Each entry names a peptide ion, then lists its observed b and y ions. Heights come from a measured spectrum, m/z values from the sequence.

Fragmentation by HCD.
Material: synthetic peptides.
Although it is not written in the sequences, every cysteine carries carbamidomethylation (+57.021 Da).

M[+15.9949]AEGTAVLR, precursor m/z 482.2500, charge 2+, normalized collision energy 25
175.119; 8 "y1",
219.080; 58 "b2",
288.203; 13 "y2",
348.122; 34 "b3",
387.271; 11 "y3",
405.144; 2 "b4",
458.309; 23 "y4",
506.192; 2 "b5",
559.356; 15 "y5",
577.229; 2 "b6",
616.378; 95 "y6",
676.297; 2 "b7",
745.420; 100 "y7",
789.381; 1 "b8",
816.457; 30 "y8"

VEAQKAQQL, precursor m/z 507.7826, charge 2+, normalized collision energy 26
132.102; 5 "y1",
229.118; 82 "b2",
260.160; 12 "y2",
300.155; 10 "b3",
378.206; 3 "b7(2+)",
388.219; 3 "y3",
393.727; 8 "y7(2+)",
428.214; 7 "b4",
442.235; 12 "b8(2+)",
458.248; 3 "y8(2+)",
459.256; 3 "y4",
556.309; 2 "b5",
587.351; 16 "y5",
627.346; 7 "b6",
715.410; 13 "y6",
755.405; 19 "b7",
786.447; 100 "y7",
883.463; 6 "b8",
915.489; 19 "y8"

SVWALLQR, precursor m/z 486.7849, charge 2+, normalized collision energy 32
175.119; 12 "y1",
187.108; 21 "b2",
303.178; 9 "y2",
373.187; 9 "b3",
393.735; 7 "y6(2+)",
416.262; 28 "y3",
444.224; 8 "b4",
529.346; 58 "y4",
600.383; 83 "y5",
786.462; 100 "y6"

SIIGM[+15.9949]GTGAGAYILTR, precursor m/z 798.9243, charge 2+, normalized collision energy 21
175.119; 6 "y1",
201.123; 18 "b2",
276.167; 11 "y2",
314.207; 10 "b3",
371.229; 6 "b4",
389.251; 20 "y3",
502.335; 10 "y4",
518.264; 9 "b5",
575.286; 4 "b6",
613.814; 8 "y12(2+)",
642.324; 45 "y13(2+)",
665.398; 9 "y5",
676.333; 8 "b7",
698.866; 100 "y14(2+)",
733.355; 3 "b8",
736.435; 5 "y6",
755.408; 2 "y15(2+)",
793.457; 32 "y7",
804.392; 10 "b9",
864.494; 9 "y8",
921.515; 27 "y9",
932.451; 4 "b11",
1022.563; 9 "y10",
1079.584; 29 "y11",
1095.514; 4 "b12",
1208.598; 6 "b13",
1226.620; 7 "y12",
1283.641; 24 "y13",
1321.682; 3 "b14",
1396.725; 4 "y14",
1422.730; 1 "b15"

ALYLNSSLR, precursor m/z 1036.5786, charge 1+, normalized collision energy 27
175.119; 100 "y1",
288.203; 11 "y2",
348.192; 52 "b3",
375.235; 13 "y3",
461.276; 19 "b4",
462.267; 19 "y4",
575.319; 30 "b5",
662.351; 16 "b6",
862.467; 16 "b8"

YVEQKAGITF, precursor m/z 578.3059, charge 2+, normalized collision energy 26
166.086; 31 "y1",
263.139; 81 "b2",
267.134; 58 "y2",
392.182; 12 "b3",
437.239; 1 "y4",
445.243; 2 "b8(2+)",
447.240; 7 "y8(2+)",
495.766; 11 "b9(2+)",
496.774; 6 "y9(2+)",
508.277; 3 "y5",
520.240; 6 "b4",
636.372; 17 "y6",
648.335; 3 "b5",
719.372; 3 "b6",
764.430; 19 "y7",
776.394; 5 "b7",
889.478; 24 "b8",
893.473; 100 "y8",
990.525; 8 "b9",
992.541; 9 "y9"

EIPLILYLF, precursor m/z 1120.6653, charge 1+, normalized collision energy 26
243.134; 3 "b2",
279.170; 4 "y2",
340.187; 6 "b3",
442.234; 2 "y3",
453.271; 30 "b4",
555.318; 3 "y4",
566.355; 64 "b5",
668.402; 4 "y5",
679.439; 56 "b6",
842.502; 100 "b7",
878.539; 36 "y7",
955.586; 35 "b8"

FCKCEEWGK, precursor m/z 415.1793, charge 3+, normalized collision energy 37
147.113; 44 "y1",
204.134; 100 "y2",
308.106; 12 "b2",
390.214; 62 "y3",
468.716; 8 "y7(2+)",
519.256; 16 "y4",
548.731; 3 "y8(2+)",
596.232; 4 "b4",
648.299; 12 "y5",
808.329; 30 "y6",
854.317; 1 "b6",
936.424; 3 "y7"

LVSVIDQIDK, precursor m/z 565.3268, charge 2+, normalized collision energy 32
147.113; 3 "y1",
213.160; 29 "b2",
262.140; 6 "y2",
300.192; 10 "b3",
375.224; 6 "y3",
399.260; 1 "b4",
503.282; 9 "y4",
618.309; 16 "y5",
731.393; 32 "y6",
830.462; 10 "y7",
917.494; 100 "y8",
1016.562; 7 "y9"

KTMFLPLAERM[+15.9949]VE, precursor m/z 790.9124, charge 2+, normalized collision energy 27
148.060; 2 "y1",
230.150; 7 "b2",
361.190; 4 "b3",
480.745; 2 "y8(2+)",
508.259; 9 "b4",
537.287; 2 "y9(2+)",
550.265; 4 "y4",
621.343; 48 "b5",
667.852; 3 "b11(2+)",
676.341; 1 "y11(2+)",
679.308; 4 "y5",
717.386; 13 "b12(2+)",
718.396; 2 "b6",
726.865; 2 "y12(2+)",
750.345; 6 "y6",
831.480; 3 "b7",
863.429; 2 "y7",
902.517; 2 "b8",
960.482; 100 "y8",
1031.559; 2 "b9",
1073.566; 16 "y9",
1220.634; 10 "y10",
1351.675; 8 "y11",
1452.723; 6 "y12"

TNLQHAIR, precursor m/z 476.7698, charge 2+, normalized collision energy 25
175.119; 27 "y1",
216.098; 90 "b2",
248.653; 3 "y4(2+)",
288.203; 15 "y2",
312.682; 3 "y5(2+)",
329.182; 33 "b3",
359.240; 29 "y3",
369.224; 43 "y6(2+)",
426.246; 37 "y7(2+)",
457.241; 8 "b4",
496.299; 100 "y4",
594.299; 10 "b5",
624.358; 69 "y5",
665.337; 13 "b6",
737.442; 64 "y6",
778.421; 11 "b7"

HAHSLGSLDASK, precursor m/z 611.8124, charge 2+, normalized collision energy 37
147.113; 62 "y1",
209.103; 100 "b2",
234.145; 33 "y2",
302.154; 5 "b6(2+)",
305.182; 23 "y3",
345.670; 5 "b7(2+)",
346.162; 11 "b3",
420.209; 9 "y4",
459.725; 25 "b9(2+)",
507.764; 12 "y10(2+)",
533.293; 8 "y5",
603.300; 8 "b6",
677.346; 18 "y7",
690.332; 5 "b7",
790.430; 13 "y8",
877.463; 28 "y9",
918.443; 12 "b9",
989.480; 6 "b10",
1014.521; 25 "y10",
1085.559; 7 "y11"

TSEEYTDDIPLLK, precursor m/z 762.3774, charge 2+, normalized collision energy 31
147.113; 12 "y1",
189.087; 24 "b2",
260.197; 13 "y2",
318.130; 12 "b3",
373.281; 5 "y3",
447.172; 20 "b4",
470.334; 100 "y4",
539.295; 2 "y9(2+)",
583.418; 18 "y5",
610.235; 5 "b5",
698.445; 12 "y6",
711.283; 1 "b6",
813.472; 22 "y7",
914.519; 55 "y8",
941.337; 3 "b8",
1054.421; 2 "b9",
1077.583; 41 "y9",
1206.625; 20 "y10",
1335.668; 9 "y11"